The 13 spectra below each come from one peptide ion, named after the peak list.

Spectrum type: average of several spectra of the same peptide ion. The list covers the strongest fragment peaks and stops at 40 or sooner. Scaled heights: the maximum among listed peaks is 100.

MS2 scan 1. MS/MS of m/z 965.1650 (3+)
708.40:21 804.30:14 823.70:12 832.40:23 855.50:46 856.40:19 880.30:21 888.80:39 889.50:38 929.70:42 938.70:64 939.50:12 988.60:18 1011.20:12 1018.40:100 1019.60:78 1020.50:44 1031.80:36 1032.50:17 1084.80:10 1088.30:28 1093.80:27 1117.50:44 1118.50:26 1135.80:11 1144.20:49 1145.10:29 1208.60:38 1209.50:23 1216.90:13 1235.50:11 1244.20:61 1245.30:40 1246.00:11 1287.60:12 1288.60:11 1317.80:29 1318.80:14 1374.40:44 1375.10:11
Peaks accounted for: [(708.40, "y6"), (855.50, "y7"), (1018.40, "y8"), (1117.50, "y9"), (1287.60, "y11"), (1031.80, "y18++"), (1088.30, "y19++"), (1216.90, "y22++"), (988.60, "b10"), (888.80, "b18++"), (938.70, "b19++"), (1093.80, "b21++"), (1144.20, "b22++"), (1208.60, "b23++"), (1244.20, "b24++"), (1317.80, "b25++"), (1374.40, "b26++"), (1011.20, "b20-H2O++"), (832.40, "b9 or b17++"), (856.40, "y7 iso1"), (1019.60, "y8 iso1"), (1118.50, "y9 iso1"), (1288.60, "y11 iso1")]
Interpretation: GLSFGGSLIRPEATGYGLVYFTEAM[+15.9949]LK
Est. probability: 0.99
Formula: C133H205N31O39S
Taxon: Escherichia coli
Order taken from the database: G1-G5, G6-L8, P11-Y16, G17-L18

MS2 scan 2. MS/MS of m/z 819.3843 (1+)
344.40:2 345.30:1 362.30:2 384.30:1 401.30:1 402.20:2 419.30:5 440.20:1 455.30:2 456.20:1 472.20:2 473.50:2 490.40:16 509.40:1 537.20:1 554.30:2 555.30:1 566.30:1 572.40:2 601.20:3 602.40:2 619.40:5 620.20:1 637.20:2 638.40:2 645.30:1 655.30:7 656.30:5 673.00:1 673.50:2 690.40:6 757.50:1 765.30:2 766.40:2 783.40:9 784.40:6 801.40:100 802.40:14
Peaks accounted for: [(419.30, "y4"), (490.40, "y5"), (619.40, "y6"), (690.40, "y7"), (554.30, "b6-H2O"), (801.40, "p-H2O")]
Interpretation: EAEAGNTK
Est. probability: 0.99
Formula: C32H54N10O15
Taxon: Escherichia coli
Order taken from the database: G5-K8

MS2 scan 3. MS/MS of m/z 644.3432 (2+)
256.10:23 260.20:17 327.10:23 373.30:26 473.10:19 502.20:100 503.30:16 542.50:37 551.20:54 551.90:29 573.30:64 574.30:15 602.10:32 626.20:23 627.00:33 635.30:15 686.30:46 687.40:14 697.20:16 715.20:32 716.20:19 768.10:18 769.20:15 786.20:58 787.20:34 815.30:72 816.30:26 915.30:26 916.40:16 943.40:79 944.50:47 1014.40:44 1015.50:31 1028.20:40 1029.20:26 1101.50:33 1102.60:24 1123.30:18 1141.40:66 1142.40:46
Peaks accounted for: [(260.20, "y2"), (373.30, "y3"), (502.20, "y4"), (573.30, "y5"), (686.30, "y6"), (815.30, "y7"), (943.40, "y8"), (1014.40, "y9"), (1101.50, "y10"), (551.20, "y10++"), (473.10, "b5"), (602.10, "b6"), (715.20, "b7"), (786.20, "b8"), (915.30, "b9"), (1141.40, "b11"), (256.10, "b3-H2O"), (327.10, "b4-H2O"), (697.20, "b7-H2O"), (635.30, "p-H2O++"), (503.30, "y4 iso1"), (574.30, "y5 iso1"), (687.40, "y6 iso1"), (716.20, "b7 iso1"), (787.20, "b8 iso1"), (816.30, "y7 iso1"), (916.40, "b9 iso1"), (944.50, "y8 iso1"), (1015.50, "y9 iso1"), (1102.60, "y10 iso1"), (1142.40, "b11 iso1")]
Interpretation: DASAQELAEILK
Est. probability: 0.99
Formula: C55H94N14O21
Taxon: Escherichia coli
Order taken from the database: D1-A2

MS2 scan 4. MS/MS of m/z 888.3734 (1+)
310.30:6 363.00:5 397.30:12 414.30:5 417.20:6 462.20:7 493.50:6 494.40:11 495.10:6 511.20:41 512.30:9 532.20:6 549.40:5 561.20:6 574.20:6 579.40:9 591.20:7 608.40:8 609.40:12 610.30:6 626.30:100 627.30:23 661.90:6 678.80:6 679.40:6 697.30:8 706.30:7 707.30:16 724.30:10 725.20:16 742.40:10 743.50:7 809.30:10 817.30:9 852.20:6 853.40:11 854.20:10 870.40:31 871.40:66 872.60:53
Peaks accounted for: [(397.30, "y3"), (511.20, "y4"), (626.30, "y5"), (579.40, "b5"), (742.40, "b6"), (608.40, "y5-H2O"), (724.30, "b6-H2O"), (870.40, "p-H2O"), (871.40, "p-NH3"), (512.30, "y4 iso1"), (627.30, "y5 iso1")]
Interpretation: FDDNSYK
Est. probability: 0.99
Formula: C39H53N9O15
Taxon: Escherichia coli
Order taken from the database: F1-D2

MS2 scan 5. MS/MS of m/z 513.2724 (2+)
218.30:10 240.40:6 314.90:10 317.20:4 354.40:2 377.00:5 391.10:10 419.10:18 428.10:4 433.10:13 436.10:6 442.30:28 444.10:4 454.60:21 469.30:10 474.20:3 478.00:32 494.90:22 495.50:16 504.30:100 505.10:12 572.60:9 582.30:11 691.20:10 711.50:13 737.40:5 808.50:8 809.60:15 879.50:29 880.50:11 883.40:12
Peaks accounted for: [(218.30, "y2"), (317.20, "y3"), (454.60, "y4"), (582.30, "y5"), (711.50, "y6"), (883.40, "y8"), (442.30, "y8++"), (478.00, "y9++"), (444.10, "b5"), (808.50, "b8"), (879.50, "b9"), (504.30, "p-H2O++"), (880.50, "b9 iso1")]
Interpretation: AAGDEKHVAK
Est. probability: 0.99
Formula: C43H72N14O15
Taxon: Escherichia coli
Order taken from the database: G3-D4

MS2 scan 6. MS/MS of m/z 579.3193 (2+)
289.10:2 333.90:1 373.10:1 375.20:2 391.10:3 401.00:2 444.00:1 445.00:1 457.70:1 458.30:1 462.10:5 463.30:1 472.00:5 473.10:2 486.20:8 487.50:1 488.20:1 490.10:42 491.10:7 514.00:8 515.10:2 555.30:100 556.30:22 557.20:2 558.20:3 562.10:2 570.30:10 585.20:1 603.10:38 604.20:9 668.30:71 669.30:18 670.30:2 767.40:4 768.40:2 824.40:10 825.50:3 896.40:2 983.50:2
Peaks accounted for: [(555.30, "y5"), (668.30, "y6"), (767.40, "y7"), (824.40, "y8"), (486.20, "y9++"), (391.10, "b4"), (490.10, "b5"), (603.10, "b6"), (896.40, "b9"), (472.00, "b5-H2O"), (462.10, "a5"), (570.30, "p-H2O++"), (473.10, "b5-H2O iso1"), (491.10, "b5 iso1"), (556.30, "y5 iso1"), (604.20, "b6 iso1"), (669.30, "y6 iso1"), (768.40, "y7 iso1"), (825.50, "y8 iso1")]
Interpretation: DAFGVLPPVSR
Est. probability: 0.99
Formula: C53H84N14O15
Taxon: Escherichia coli
Order taken from the database: D1-A2, P7-V9, S10-R11

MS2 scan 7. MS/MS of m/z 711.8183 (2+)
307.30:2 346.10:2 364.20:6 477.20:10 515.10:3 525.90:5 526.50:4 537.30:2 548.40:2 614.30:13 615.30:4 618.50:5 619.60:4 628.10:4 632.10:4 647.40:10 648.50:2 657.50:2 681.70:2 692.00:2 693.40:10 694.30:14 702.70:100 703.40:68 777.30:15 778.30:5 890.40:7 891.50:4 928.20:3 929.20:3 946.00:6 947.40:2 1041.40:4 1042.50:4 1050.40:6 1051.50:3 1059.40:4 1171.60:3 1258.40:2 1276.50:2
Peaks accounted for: [(364.20, "y3"), (477.20, "y4"), (614.30, "y5"), (777.30, "y6"), (890.40, "y7"), (1050.40, "y8"), (525.90, "y8++"), (647.40, "y10++"), (1059.40, "b8"), (346.10, "y3-H2O"), (515.10, "b4-H2O"), (628.10, "b5-H2O"), (1041.40, "b8-H2O"), (1258.40, "b10-H2O"), (702.70, "p-H2O++"), (615.30, "y5 iso1"), (778.30, "y6 iso1"), (891.50, "y7 iso1"), (1051.50, "y8 iso1")]
Interpretation: EGWC[+57.0215]LYHLGC[+57.0215]K
Est. probability: 0.99
Formula: C63H91N17O17S2
Taxon: Escherichia coli
Order taken from the database: G2-W3, G9-K11

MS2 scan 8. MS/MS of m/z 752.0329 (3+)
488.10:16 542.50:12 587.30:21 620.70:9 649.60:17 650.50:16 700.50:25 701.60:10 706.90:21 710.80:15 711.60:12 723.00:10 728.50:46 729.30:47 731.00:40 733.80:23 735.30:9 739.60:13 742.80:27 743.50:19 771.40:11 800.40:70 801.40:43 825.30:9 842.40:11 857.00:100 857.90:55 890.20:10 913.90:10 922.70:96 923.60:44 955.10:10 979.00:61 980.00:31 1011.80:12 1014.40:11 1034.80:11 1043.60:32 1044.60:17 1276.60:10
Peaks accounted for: [(488.10, "y4"), (587.30, "y5"), (700.50, "y6"), (771.40, "y7"), (842.40, "y8"), (1014.40, "y10"), (800.40, "y15++"), (857.00, "y16++"), (922.70, "y17++"), (979.00, "y18++"), (1043.60, "y19++"), (728.50, "y20+++"), (620.70, "b11++"), (706.90, "b13++"), (649.60, "b12++ or y12++"), (742.80, "y14++ or b14++"), (825.30, "b16-H2O++ or y8-NH3"), (701.60, "y6 iso1")]
Interpretation: APELMIDGEM[+15.9949]HGDAALVEAIR
Est. probability: 0.99
Formula: C95H156N26O33S2
Taxon: Escherichia coli
Order taken from the database: D7-H11, G12-D13, E18-R21

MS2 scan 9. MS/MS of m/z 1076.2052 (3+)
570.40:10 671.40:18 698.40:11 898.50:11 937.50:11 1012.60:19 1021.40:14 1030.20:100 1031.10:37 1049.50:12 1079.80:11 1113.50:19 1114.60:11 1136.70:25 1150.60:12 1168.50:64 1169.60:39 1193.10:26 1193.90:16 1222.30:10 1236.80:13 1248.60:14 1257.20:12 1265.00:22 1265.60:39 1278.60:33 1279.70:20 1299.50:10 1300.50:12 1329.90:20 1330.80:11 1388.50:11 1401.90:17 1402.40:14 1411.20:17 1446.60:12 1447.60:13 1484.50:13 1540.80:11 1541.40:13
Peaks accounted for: [(570.40, "y4"), (671.40, "y5"), (898.50, "y7"), (1012.60, "y8"), (1113.50, "y9"), (1299.50, "y10"), (1446.60, "y11"), (1030.20, "y17++"), (1079.80, "y18++"), (1136.70, "y19++"), (1193.10, "y20++"), (1236.80, "y21++"), (1265.00, "y22++"), (1329.90, "y23++"), (698.40, "b7"), (1168.50, "b12"), (1265.60, "b13"), (1222.30, "b23++"), (1278.60, "b24++"), (1484.50, "b27++"), (1540.80, "b28++"), (937.50, "b10-H2O"), (1150.60, "b12-H2O"), (1248.60, "b13-NH3"), (1401.90, "b26-H2O++"), (1114.60, "y9 iso1"), (1169.60, "b12 iso1")]
Interpretation: AVVEGLEGSLNVPVSETVM[+15.9949]WTNNITYM[+15.9949]LK
Est. probability: 0.99
Formula: C142H228N34O47S2
Taxon: Escherichia coli
Order taken from the database: A1-L6, V14-V18, Y26-M27

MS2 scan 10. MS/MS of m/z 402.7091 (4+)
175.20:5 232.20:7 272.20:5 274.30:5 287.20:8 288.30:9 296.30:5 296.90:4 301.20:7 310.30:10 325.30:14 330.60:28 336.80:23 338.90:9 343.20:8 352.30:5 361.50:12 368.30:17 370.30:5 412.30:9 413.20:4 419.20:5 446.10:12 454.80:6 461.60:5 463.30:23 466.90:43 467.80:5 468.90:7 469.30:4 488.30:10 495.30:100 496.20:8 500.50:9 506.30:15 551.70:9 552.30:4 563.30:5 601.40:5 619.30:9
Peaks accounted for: [(175.20, "y1"), (274.30, "y2"), (336.80, "y6++"), (466.90, "y8++"), (495.30, "y9++"), (551.70, "y10++"), (368.30, "y10+++"), (419.20, "b4"), (506.30, "b5"), (619.30, "b6"), (310.30, "b6++"), (338.90, "b7++"), (412.30, "b8++"), (468.90, "b9++"), (601.40, "b6-H2O"), (488.30, "b5-H2O or b10-H2O++")]
Interpretation: AHPLSLGM[+15.9949]LGM[+15.9949]HGVR
Est. probability: 0.99
Formula: C68H114N22O19S2
Taxon: Escherichia coli
Order taken from the database: A1-L4, G10-G13

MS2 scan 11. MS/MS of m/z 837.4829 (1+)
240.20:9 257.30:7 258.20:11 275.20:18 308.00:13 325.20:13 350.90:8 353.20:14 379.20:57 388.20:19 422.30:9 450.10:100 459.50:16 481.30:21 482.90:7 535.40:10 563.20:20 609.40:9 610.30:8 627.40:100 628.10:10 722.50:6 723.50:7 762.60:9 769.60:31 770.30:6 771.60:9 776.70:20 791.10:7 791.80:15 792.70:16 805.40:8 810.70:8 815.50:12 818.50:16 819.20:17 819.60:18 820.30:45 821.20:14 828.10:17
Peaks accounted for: [(275.20, "y2"), (388.20, "y3"), (627.40, "y6"), (308.00, "b3"), (379.20, "b4"), (450.10, "b5"), (563.20, "b6"), (258.20, "y2-NH3"), (422.30, "a5"), (535.40, "a6")]
Interpretation: E[-18.0106]VPAAIQK
Est. probability: 0.99
Formula: C38H64N10O11
Taxon: Escherichia coli
Order taken from the database: E1-V2, Q7-K8

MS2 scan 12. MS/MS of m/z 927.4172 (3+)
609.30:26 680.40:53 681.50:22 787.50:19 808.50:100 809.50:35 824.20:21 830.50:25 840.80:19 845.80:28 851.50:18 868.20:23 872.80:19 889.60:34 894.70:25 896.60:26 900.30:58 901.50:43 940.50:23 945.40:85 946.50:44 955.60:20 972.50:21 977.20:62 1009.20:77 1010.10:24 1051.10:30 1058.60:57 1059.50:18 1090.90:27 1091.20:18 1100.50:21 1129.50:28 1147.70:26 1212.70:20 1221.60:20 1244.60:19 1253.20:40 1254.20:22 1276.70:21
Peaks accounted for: [(609.30, "y5"), (680.40, "y6"), (808.50, "y7"), (945.40, "y8"), (1058.60, "y9"), (1129.50, "y10"), (840.80, "y14++"), (940.50, "y16++"), (1009.20, "y17++"), (1090.90, "y18++"), (1147.70, "y19++"), (1276.70, "y21++"), (972.50, "b8"), (1100.50, "b9"), (1051.10, "b17++"), (1253.20, "b21++"), (681.50, "y6 iso1"), (809.50, "y7 iso1"), (946.50, "y8 iso1"), (1059.50, "y9 iso1")]
Interpretation: DIEENYHAQFM[+15.9949]EQALHQAGFETR
Est. probability: 0.99
Formula: C120H174N34O41S
Taxon: Escherichia coli
Order taken from the database: D1-I2, F10-Q13, G19-E21, T22-R23

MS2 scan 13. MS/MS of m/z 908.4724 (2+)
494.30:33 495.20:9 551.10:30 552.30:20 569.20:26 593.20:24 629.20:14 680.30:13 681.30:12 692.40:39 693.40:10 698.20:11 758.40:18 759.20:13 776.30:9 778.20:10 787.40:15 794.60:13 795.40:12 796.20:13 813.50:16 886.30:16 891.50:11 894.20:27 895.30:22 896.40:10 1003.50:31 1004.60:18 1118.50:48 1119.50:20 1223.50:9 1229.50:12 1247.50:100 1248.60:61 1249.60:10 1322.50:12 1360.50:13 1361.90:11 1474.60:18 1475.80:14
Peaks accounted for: [(494.30, "y4"), (593.20, "y5"), (692.40, "y6"), (1003.50, "y9"), (1118.50, "y10"), (1247.50, "y11"), (1360.50, "y12"), (1474.60, "y13"), (787.40, "y14++"), (569.20, "b5"), (698.20, "b6"), (813.50, "b7"), (1223.50, "b11"), (1322.50, "b12"), (886.30, "y8-H2O"), (1229.50, "y11-H2O"), (680.30, "b6-H2O"), (796.20, "b7-NH3"), (495.20, "y4 iso1"), (693.40, "y6 iso1"), (1004.60, "y9 iso1"), (1119.50, "y10 iso1"), (1248.60, "y11 iso1")]
Interpretation: EIVNIEDVPDVVFAEK
Est. probability: 0.99
Formula: C82H130N18O28
Taxon: Escherichia coli
Order taken from the database: E1-I2, V8-D10, F13-K16

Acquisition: This one is from Escherichia coli. Fragmentation by CID. The fragment scans are low resolution (about ±0.5 m/z).